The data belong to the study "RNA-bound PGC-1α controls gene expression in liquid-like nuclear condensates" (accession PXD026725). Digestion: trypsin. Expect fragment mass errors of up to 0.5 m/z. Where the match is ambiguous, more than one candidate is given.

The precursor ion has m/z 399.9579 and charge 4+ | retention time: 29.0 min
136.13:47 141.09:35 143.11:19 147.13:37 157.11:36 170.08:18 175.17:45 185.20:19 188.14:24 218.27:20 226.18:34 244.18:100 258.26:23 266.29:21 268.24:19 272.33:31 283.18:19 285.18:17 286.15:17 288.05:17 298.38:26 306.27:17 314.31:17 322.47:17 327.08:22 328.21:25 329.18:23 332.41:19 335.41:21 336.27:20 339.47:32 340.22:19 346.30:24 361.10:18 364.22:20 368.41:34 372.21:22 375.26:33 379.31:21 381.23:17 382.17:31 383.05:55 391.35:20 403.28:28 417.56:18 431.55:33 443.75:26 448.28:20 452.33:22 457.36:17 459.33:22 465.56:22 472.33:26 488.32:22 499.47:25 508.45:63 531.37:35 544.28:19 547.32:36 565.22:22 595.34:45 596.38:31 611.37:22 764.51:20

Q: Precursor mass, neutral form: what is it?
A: M = (m/z − 1.00728) × 4 = 1595.802 Da.

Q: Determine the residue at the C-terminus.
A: That is lysine (K).

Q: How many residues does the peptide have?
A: 13 residues in total.

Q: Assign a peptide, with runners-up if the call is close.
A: {"C(+57.02)KYFHPPAHLQAK": "firm"}

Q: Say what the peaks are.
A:
- imm. Y, 136.13
- y1, 147.13
- y2, 218.27
- y3, 346.30
- y7++, 383.05
- y8++, 431.55
- b3, 452.33
- y4, 459.33
- y7, 764.51

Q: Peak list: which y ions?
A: y1, y2, y3, y4, y7 and y8.

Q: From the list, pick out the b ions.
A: b3.

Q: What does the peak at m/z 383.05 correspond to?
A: mz=383.05; ion=y7++; description=the last 7 residues (PAHLQAK), charge 2+

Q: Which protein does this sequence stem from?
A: Muscleblind-like protein 1 (Mbnl1, Q9JKP5), residues 233 to 245; the same sequence is also encoded elsewhere (other genes: 1).